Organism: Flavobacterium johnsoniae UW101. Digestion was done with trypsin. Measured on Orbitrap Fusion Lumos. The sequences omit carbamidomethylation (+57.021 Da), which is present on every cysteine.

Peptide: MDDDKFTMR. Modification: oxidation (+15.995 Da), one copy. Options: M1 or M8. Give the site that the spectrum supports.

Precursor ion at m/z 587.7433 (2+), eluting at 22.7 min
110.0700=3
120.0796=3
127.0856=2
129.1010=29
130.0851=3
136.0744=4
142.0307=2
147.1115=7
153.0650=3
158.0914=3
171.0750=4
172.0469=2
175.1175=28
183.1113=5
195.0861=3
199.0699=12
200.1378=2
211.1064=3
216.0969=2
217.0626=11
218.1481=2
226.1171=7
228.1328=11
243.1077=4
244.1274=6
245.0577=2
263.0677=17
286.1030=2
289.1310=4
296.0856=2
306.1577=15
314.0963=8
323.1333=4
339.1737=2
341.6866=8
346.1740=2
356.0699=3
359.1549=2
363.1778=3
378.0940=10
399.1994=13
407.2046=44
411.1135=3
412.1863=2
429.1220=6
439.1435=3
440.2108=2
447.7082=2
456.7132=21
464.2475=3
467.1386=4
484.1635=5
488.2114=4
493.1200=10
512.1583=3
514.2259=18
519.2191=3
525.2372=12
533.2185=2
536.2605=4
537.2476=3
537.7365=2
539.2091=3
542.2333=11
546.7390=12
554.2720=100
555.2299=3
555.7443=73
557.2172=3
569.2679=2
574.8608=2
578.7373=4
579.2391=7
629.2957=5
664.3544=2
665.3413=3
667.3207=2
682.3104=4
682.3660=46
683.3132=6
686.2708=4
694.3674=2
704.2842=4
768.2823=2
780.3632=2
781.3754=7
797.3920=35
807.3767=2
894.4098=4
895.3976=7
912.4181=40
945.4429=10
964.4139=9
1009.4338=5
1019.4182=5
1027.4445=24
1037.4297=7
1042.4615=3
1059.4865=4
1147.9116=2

With the modification at M1, the peptide reads M(ox)DDDKFTMR. The assignment to M1 agrees with y4 at 554.2720, y5 at 682.3660 and y7 at 912.4181, while the assignment to M8 does not.

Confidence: almost certain, 99%
Peak assignments: [(120.08, "imm. F"), (158.09, "y1-NH3"), (175.12, "y1"), (199.07, "b2-CH4SO"), (244.13, "internal-DK"), (245.06, "b2-H2O"), (263.07, "b2"), (289.13, "y2-NH3"), (306.16, "y2"), (314.10, "b3-CH4SO"), (341.69, "y5 2+"), (359.15, "internal-DDK"), (378.09, "b3"), (399.20, "y6 2+"), (407.20, "y3"), (429.12, "b4-CH4SO"), (447.71, "y7-H2O 2+"), (456.71, "y7 2+"), (493.12, "b4"), (514.23, "y8 2+"), (536.26, "y4-H2O"), (537.25, "y4-NH3"), (554.27, "y4"), (555.74, "prec-CH4SO 2+"), (557.22, "b5-CH4SO"), (578.74, "prec-H2O 2+"), (664.35, "y5-H2O"), (665.34, "y5-NH3"), (682.37, "y5"), (704.28, "b6-CH4SO"), (768.28, "b6"), (780.36, "y6-NH3"), (797.39, "y6"), (894.41, "y7-H2O"), (895.40, "y7-NH3"), (912.42, "y7"), (1009.43, "y8-H2O"), (1027.44, "y8")]